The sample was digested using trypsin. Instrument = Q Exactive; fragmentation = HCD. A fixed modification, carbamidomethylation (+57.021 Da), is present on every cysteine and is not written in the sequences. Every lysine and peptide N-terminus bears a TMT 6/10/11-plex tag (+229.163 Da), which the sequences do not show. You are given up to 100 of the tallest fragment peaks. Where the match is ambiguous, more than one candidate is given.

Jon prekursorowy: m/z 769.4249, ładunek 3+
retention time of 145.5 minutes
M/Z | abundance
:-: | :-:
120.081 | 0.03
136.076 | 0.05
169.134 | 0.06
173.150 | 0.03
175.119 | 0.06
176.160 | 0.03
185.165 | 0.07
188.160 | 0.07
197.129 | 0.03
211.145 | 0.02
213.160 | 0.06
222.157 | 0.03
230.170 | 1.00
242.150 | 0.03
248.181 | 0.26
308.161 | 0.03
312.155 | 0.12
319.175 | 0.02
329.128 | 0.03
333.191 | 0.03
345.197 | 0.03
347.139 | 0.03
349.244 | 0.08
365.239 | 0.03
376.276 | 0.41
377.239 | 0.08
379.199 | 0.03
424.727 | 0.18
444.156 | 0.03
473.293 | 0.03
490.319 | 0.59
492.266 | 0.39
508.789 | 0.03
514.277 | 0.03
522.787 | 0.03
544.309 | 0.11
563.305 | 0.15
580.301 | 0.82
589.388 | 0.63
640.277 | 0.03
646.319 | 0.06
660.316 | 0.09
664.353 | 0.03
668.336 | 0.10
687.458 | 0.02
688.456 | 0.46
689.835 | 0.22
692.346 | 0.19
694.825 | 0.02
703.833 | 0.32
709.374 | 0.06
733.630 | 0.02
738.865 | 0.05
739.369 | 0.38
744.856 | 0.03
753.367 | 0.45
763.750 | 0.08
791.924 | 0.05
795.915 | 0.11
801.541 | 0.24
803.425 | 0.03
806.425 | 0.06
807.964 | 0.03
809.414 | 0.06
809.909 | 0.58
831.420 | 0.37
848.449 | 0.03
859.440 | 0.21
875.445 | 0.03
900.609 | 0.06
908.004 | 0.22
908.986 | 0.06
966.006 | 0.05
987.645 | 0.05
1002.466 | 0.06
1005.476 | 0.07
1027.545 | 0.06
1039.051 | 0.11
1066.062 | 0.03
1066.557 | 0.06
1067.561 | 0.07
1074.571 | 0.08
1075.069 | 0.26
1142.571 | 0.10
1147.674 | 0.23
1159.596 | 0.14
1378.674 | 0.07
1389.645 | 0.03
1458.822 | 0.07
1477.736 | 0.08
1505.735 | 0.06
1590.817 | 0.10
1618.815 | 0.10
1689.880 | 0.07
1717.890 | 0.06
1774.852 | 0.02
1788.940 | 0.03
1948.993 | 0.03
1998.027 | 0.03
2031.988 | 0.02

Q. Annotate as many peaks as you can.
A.
120.081: Imm-F
169.134: int. PV-CO
185.165: int. VI-CO
197.129: int. PV
213.160: int. VI
230.170: whole tag
312.155: int. PVD
329.128: int. CSV-H2O
347.139: int. CSV
349.244: a1
376.276: y1
377.239: b1
424.727: b5^2
473.293: y2-NH3
490.319: y2
492.266: b2
514.277: b7-NH3^2
522.787: b7^2
563.305: b3
580.301: b8^2
589.388: y3
660.316: b9^2
664.353: a4
688.456: y4
692.346: b4
694.825: b10-H2O^2
703.833: b10^2
744.856: b11-NH3^2
753.367: b11^2
763.750: prec-NH3^3
801.541: y5
807.964: y12^2
809.909: b12^2
831.420: b5-NH3
848.449: b5
859.440: b13^2
900.609: y6
908.004: y14^2
908.986: b14^2
966.006: b15^2
987.645: y7
1027.545: b7-NH3
1142.571: b8-NH3
1147.674: y8
1159.596: b8
1458.822: y11
1477.736: a11
1505.735: b11
1590.817: a12
1618.815: b12
1689.880: a13
1717.890: b13

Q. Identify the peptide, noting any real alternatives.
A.
#1 FDAERPVDCSVIVVNK, probability 99%

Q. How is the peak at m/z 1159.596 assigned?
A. m/z 1159.596: b8, the first 8 residues (FDAERPVD), charge 1+.

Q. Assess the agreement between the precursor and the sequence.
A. Calculated m/z: 769.4241; error: +1.0 ppm.